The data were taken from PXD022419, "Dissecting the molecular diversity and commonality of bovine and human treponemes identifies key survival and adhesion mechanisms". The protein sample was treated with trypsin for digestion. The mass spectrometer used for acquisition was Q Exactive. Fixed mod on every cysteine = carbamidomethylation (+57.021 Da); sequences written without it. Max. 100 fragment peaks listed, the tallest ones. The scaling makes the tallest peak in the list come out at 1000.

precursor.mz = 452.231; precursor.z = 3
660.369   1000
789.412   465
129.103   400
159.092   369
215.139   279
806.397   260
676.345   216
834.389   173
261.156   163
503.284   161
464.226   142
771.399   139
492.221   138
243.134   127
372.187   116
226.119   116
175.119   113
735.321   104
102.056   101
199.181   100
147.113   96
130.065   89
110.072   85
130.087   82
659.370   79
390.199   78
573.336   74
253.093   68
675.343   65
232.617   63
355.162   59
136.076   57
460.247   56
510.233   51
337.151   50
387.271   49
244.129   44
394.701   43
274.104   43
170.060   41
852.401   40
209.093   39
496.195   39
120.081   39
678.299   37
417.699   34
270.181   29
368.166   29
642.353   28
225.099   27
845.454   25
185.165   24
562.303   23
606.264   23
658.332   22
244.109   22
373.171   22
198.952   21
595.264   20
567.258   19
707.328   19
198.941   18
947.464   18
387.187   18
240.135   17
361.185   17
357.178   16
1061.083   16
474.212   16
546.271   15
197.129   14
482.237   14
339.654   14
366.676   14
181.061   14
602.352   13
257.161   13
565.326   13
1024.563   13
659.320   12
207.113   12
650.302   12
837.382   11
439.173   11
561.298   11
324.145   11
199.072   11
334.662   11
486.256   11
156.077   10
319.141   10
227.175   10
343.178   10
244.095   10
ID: EKDHWGVIENK (near certain, 99%)
PTMs: none
Monoisotopic mass: 1353.6677 Da
Explained intensity: 39%
Cleavages seen: 8 of 10
Peaks accounted for: [(102.06, "a1"), (110.07, "imm. H"), (129.10, "y1-H2O"), (130.09, "y1-NH3"), (147.11, "y1"), (159.09, "imm. W"), (240.14, "b2-H2O"), (244.13, "y2-NH3"), (261.16, "y2"), (270.18, "int(GVI)"), (339.65, "b5-H2O²⁺"), (343.18, "int(WGV)"), (355.16, "b3-H2O"), (357.18, "int(IEN)"), (368.17, "b6-H2O²⁺"), (372.19, "y3-H2O"), (373.17, "b3"), (390.20, "y3"), (417.70, "b7-H2O²⁺"), (439.17, "int(DHW)"), (482.24, "a4"), (486.26, "y4-NH3"), (492.22, "b4-H2O"), (496.20, "int(DHWG)"), (503.28, "y4"), (510.23, "b4"), (602.35, "y5"), (642.35, "y6-NH3"), (659.37, "y6"), (678.30, "b5-H2O"), (735.32, "b6-H2O"), (834.39, "b7-H2O"), (845.45, "y7"), (852.40, "b7")]
Further peaks fit a co-eluting peptide: IESGEIVR (2+, m/z 451.75): y1 175.12, b2 243.13, b4 387.19, y3 387.27, y5 573.34, y6 660.37, y7 789.41